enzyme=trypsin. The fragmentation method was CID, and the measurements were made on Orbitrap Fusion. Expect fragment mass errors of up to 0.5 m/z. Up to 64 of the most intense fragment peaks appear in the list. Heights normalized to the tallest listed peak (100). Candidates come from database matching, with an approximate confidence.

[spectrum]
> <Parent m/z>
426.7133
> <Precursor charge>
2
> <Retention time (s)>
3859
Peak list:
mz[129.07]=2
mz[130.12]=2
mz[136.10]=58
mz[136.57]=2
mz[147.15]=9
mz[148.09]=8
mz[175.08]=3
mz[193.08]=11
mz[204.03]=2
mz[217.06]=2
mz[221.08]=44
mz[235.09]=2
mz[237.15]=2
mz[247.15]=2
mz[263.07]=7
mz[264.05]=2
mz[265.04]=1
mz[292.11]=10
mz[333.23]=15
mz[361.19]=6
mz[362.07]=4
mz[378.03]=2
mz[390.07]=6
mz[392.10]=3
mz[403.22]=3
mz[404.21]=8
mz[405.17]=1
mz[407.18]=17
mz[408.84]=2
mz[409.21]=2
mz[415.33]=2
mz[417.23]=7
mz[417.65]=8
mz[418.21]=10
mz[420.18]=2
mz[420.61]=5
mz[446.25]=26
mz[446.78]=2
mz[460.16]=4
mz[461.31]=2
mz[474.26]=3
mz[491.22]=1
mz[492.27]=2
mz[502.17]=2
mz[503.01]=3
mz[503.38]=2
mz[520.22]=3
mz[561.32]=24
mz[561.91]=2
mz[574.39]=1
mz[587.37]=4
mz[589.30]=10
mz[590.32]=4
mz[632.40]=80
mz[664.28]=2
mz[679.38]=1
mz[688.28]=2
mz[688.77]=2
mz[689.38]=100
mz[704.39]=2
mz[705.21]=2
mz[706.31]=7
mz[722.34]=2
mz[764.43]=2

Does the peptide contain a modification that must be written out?
No, none to report.

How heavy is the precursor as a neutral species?
It comes to 851.412 Da, via (m/z − 1.00728) × 2.

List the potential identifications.
YGADLWK, 0.99

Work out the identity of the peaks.
129.07 [y_1-H2O], 130.12 [y_1-NH3], 147.15 [y_1], 193.08 [a_2], 221.08 [b_2], 292.11 [b_3], 333.23 [y_2], 407.18 [b_4], 446.25 [y_3], 492.27 [a_5], 520.22 [b_5], 561.32 [y_4], 632.40 [y_5], 688.28 [b_6-H2O], 689.38 [y_6], 706.31 [b_6]

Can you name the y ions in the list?
y1, y2, y3, y4, y5 and y6.

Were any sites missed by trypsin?
The peptide contains none.